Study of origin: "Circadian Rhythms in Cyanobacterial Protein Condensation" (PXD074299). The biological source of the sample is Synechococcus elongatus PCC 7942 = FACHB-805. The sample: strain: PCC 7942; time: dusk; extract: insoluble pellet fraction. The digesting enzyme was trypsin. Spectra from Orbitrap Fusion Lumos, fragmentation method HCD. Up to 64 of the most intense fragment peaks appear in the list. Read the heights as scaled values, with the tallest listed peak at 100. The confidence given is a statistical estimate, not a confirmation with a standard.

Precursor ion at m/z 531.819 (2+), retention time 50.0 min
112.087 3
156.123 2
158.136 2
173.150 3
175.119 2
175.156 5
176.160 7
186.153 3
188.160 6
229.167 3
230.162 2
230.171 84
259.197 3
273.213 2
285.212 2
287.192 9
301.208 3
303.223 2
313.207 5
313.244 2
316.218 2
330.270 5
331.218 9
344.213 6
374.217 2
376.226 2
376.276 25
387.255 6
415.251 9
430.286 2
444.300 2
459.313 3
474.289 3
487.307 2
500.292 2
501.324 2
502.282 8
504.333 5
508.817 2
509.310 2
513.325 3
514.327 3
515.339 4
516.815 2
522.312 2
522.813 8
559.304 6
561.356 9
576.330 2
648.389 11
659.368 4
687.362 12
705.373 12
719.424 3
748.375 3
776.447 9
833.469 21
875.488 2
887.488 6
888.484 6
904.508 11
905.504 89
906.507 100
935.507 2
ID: (+229.16)-GGASGQK(+229.16)
P(correct): 99%
Runners-up: none in contention
Mods: a TMT 6/10/11-plex tag on the N-terminus and a TMT 6/10/11-plex tag on K7 | Formula: C39[13C]8H81N11[15N]2O14 | Calculated mass: 1061.6235 Da | Intensity explained: 39% | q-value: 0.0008 | Cleavage: one end was not made by the enzyme | Stretches of unproven order: none
Labelled peaks: tag ion = 230.171, a1+ = 259.197, b1+ = 287.192, a2+ = 316.218, b2+ = 344.213, y1+ = 376.276, a3+ = 387.255, b3+ = 415.251, a4+ = 474.289, y2-NH3+ = 487.307, b4+ = 502.282, y2+ = 504.333, p-H2O++ = 522.813, b5+ = 559.304, y3+ = 561.356, y4+ = 648.389, a6+ = 659.368, b6+ = 687.362, y5+ = 719.424, y6+ = 776.447